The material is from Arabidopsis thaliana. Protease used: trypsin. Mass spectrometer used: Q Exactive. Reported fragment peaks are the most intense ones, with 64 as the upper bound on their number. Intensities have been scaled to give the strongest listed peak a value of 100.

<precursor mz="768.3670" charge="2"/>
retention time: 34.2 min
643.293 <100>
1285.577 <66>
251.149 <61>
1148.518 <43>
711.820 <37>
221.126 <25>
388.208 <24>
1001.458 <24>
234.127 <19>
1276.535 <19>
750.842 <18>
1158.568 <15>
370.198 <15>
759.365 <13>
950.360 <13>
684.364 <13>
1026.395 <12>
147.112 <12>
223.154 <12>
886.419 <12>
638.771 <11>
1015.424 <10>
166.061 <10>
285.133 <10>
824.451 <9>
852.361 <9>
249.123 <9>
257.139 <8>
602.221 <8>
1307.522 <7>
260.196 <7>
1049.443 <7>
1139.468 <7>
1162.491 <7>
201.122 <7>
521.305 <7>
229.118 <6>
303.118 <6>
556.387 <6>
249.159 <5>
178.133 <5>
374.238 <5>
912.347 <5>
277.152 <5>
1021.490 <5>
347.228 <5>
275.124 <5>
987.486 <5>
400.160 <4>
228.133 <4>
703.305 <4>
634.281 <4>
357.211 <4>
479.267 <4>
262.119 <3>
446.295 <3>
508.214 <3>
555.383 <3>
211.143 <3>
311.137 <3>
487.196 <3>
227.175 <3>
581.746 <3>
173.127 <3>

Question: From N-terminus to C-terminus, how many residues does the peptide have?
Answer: It has 12 residues.

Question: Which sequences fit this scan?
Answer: LHHFDSDYFNIK
Posterior probability: 99%

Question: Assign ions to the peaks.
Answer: 147.112 = y1; 260.196 = y2; 374.238 = y3; 521.305 = y4; 684.364 = y5; 886.419 = y7; 1001.458 = y8; 1148.518 = y9; 1285.577 = y10; 643.293 = y10++; 711.820 = y11++; 251.149 = b2; 388.208 = b3; 852.361 = b7; 1015.424 = b8; 508.214 = b8++; 1162.491 = b9; 581.746 = b9++; 1276.535 = b10; 638.771 = b10++; 357.211 = y3-NH3; 634.281 = y10-H2O++; 703.305 = y11-NH3++; 370.198 = b3-H2O; 223.154 = a2; 759.365 = parent-H2O++; 228.133 = internal NI; 257.139 = internal HF-CO; 262.119 = internal FN; 275.124 = internal HH; 285.133 = internal HF; 311.137 = internal YF; 400.160 = internal HFD

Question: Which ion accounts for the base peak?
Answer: The annotation at m/z 643.293 is y10++, which stands for the last 10 residues (HFDSDYFNIK), charge 2+.